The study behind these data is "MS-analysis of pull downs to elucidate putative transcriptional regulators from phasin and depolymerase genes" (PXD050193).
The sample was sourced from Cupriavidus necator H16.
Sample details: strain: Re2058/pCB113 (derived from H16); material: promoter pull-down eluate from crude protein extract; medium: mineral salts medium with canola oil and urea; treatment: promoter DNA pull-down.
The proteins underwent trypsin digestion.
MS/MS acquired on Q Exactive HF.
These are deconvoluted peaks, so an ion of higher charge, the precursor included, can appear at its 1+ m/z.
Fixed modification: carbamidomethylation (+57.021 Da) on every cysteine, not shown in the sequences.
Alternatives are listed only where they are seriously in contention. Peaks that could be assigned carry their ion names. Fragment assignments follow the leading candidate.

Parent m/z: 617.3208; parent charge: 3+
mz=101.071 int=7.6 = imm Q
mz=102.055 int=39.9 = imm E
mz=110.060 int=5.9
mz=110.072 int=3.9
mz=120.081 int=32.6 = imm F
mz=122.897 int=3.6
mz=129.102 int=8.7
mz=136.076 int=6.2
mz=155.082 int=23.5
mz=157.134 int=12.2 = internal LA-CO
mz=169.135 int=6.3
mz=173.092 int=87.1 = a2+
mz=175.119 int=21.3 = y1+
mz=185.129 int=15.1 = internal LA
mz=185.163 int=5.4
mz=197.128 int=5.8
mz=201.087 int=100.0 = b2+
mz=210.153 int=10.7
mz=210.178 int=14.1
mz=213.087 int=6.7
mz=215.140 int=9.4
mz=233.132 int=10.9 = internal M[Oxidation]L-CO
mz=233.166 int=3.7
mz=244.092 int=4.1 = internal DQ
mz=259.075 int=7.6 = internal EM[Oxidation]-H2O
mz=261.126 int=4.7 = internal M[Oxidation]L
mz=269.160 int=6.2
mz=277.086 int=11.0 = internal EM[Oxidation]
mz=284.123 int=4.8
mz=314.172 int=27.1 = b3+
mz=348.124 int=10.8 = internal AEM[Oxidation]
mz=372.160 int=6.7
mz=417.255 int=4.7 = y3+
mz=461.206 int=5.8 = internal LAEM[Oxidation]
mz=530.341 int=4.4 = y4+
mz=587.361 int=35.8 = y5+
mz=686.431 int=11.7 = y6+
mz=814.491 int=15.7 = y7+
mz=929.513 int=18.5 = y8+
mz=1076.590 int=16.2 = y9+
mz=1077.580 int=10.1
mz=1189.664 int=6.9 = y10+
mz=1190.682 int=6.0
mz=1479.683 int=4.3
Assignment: AELAEM[Oxidation]LFDQVGLNKR
Posterior probability: 99%
PTMs: oxidation on M6; Monoisotopic mass: 1848.9404 Da; Intensity explained: 77%; Protein: Integration host factor subunit alpha (ihfA, A0AAE6DFQ9); Residues: 43-58; Order not fixed by the main ion series: A1-E2, A4-M6, N14-K15